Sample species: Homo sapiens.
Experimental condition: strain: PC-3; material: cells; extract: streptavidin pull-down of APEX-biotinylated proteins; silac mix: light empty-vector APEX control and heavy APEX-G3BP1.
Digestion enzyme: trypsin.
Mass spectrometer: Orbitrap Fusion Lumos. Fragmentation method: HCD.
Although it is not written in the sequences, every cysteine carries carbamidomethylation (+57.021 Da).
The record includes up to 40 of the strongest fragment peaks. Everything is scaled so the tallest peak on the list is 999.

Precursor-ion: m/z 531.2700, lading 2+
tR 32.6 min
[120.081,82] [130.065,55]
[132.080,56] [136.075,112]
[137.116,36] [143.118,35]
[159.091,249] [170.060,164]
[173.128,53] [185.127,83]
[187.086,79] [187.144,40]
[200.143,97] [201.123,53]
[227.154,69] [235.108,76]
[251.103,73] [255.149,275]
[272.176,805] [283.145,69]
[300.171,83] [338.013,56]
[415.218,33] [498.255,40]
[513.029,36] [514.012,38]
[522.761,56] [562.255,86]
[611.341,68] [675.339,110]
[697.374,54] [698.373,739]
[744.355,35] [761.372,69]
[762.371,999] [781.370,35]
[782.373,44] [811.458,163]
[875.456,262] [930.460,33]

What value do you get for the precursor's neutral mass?
Multiplying (m/z − 1.00728) by 2 gives a neutral mass of 1060.525 Da.

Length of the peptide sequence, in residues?
The peptide is 8 residues long.

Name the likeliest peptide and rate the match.
WISIM[Oxidation]TER[Label:13C(6)15N(4)] [0.99]

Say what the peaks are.
159.09 imm W | 173.13 internal IS-CO | 185.13 y1 | 201.12 internal IS | 272.18 a2 | 300.17 b2 | 415.22 y3 | 498.26 y4-CH4SO | 522.76 p-NH3(2+) | 562.26 y4 | 611.34 y5-CH4SO | 675.34 y5 | 698.37 y6-CH4SO | 744.36 y6-H2O | 762.37 y6 | 811.46 y7-CH4SO | 875.46 y7

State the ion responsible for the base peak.
m/z 762.371 represents y6, namely the last 6 residues (SIMTER), charge 1+.

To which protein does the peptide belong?
Annexin A2 (ANXA2, P07355), residues 213 to 220; number of other genes with the same peptide: 1.